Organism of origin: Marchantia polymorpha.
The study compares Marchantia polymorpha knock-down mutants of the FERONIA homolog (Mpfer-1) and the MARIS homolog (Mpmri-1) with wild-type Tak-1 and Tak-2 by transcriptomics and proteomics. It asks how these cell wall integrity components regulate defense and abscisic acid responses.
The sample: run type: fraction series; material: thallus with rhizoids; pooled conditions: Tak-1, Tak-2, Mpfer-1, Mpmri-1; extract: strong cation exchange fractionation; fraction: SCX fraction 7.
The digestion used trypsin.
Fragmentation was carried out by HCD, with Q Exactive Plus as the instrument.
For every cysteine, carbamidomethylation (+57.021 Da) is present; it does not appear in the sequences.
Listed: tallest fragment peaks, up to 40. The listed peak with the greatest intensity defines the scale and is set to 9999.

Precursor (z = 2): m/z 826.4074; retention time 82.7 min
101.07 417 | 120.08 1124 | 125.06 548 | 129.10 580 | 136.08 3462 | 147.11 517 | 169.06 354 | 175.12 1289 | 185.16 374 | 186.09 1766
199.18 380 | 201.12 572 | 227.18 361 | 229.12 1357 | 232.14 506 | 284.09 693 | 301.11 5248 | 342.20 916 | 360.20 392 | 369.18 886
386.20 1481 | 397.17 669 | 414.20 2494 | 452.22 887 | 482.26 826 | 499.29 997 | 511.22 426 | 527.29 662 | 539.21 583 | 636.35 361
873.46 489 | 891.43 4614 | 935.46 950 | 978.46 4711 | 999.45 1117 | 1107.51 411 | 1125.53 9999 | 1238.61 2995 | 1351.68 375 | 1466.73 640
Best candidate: GQDLIFSPLNDNYR
Confidence in the match: 0.99
Alternative assignments: none close
Formula: C73H110N20O24
Precursor mass error: +0.0 ppm
Bonds covered: 8 of 13
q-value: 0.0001
Measured neutral mass: 1650.800 Da
Residues whose order the peaks leave open: G1-Q2, P8-D11, N12-Y13
Ions assigned: y(1) = 175.12 | y(3) = 452.22 | y(7) = 891.43 | y(8) = 978.46 | y(9) = 1125.53 | y(10) = 1238.61 | y(12) = 1466.73 | b(2) = 186.09 | b(3) = 301.11 | b(4) = 414.20 | b(5) = 527.29 | b(2)-NH3 = 169.06 | b(3)-NH3 = 284.09 | b(4)-NH3 = 397.17 | a(4) = 386.20 | a(5) = 499.29 | internal-LI-CO = 199.18 | internal-DL-CO = 201.12 | internal-LI = 227.18 | internal-DL = 229.12 | internal-DLI = 342.20 | Imm-Q = 101.07 | Imm-F = 120.08 | Imm-Y = 136.08